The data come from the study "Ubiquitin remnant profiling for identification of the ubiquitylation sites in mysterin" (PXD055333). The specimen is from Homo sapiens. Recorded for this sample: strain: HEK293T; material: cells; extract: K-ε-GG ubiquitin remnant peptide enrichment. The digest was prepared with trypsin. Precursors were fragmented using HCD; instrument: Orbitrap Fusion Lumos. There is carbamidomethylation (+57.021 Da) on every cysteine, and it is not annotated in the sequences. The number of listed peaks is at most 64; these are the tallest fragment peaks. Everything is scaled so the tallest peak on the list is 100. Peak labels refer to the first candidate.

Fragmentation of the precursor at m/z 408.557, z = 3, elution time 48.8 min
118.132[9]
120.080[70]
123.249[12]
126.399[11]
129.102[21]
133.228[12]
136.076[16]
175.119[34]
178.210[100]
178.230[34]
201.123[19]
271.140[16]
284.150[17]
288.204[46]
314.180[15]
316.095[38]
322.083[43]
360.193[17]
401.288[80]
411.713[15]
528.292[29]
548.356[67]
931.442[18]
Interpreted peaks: 175.119 (y1 +R) | 288.204 (y2 +L) | 401.288 (y3 +I) | 548.356 (y4 +F) | 314.180 (b2 +AK[GG]) | 120.080 (imm(F))
First choice: AK[GG]TCTFILR
Estimated confidence: confident
Lower-ranked matches: none
PTMs: a diglycine remnant of ubiquitin on K2
Explained intensity: 42%
Bond coverage: 5 of 8
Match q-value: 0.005
Source protein: T-complex protein 1 subunit eta (CCT7, Q99832)
Taxon: Homo sapiens
Measured neutral mass: 1222.649 Da
Order not shown by the fragments: A1-K2, T3-T5